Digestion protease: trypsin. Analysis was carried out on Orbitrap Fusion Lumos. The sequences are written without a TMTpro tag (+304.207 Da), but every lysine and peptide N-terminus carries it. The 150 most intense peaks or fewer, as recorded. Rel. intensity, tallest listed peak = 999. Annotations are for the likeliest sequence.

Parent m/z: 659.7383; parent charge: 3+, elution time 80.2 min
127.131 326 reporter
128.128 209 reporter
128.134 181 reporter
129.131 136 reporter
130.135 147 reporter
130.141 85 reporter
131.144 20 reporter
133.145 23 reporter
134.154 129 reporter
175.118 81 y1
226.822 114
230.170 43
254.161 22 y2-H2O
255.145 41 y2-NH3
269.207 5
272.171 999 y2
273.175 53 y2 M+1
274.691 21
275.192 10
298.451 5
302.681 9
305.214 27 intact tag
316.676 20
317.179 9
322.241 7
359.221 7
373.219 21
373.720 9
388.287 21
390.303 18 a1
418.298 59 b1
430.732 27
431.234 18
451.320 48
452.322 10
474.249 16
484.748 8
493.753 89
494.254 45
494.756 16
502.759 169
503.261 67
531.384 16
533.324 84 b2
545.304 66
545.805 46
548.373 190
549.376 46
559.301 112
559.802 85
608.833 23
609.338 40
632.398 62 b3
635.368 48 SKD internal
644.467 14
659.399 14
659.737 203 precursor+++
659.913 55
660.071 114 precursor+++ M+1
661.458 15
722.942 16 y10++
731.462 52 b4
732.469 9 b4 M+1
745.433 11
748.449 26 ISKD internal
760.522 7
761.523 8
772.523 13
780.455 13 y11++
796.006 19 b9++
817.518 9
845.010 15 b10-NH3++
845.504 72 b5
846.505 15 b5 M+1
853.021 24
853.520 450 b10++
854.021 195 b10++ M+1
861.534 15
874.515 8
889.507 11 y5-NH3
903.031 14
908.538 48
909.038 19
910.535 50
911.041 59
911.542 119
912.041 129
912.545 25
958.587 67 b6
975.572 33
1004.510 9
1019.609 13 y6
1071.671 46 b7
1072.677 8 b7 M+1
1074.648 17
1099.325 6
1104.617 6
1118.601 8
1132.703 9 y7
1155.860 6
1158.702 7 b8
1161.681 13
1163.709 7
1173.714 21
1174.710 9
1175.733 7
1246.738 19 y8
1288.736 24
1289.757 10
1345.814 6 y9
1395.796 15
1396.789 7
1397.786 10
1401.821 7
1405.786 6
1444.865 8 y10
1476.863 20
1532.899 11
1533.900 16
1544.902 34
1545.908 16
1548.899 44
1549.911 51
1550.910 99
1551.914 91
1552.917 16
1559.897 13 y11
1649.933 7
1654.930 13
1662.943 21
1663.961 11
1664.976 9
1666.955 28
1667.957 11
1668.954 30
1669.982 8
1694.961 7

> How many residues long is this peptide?
Residue count: 12.

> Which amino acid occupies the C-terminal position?
It is arginine (R).

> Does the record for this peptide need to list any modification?
No, nothing to report.

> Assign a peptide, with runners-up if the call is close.
1. LDVVNLISKDPR (99%)

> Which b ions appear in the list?
b1, b2, b3, b4, b5, b6, b7, b8, b9 and b10.